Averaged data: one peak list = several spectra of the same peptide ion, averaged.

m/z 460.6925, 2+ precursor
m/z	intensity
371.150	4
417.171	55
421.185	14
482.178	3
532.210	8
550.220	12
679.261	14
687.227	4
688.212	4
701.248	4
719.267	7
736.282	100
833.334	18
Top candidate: SPGEEC[Carbamidomethyl]NK
Confidence: 0.99
Other candidates: none
Chemical formula: C35H57N11O16S; Theoretical neutral mass: 919.3705 Da; Share of listed intensity explained: 94%; Bonds covered: 5 of 7; Source protein: Phenylalanine/tyrosine ammonia-lyase (PAL1, Q8VXG7); Protein's organism: Zea mays; Order taken from the database: C6-K8
Fragment annotation: y3 = 421.19; y4 = 550.22; y5 = 679.26; y6 = 736.28; y7 = 833.33; y7²⁺ = 417.17; b4 = 371.15; y4-H2O = 532.21; b5-H2O = 482.18; int(PGEEC[Carbamidomethyl]N) = 687.23

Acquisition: The origin of the sample is Zea mays. Fragmentation type: CID.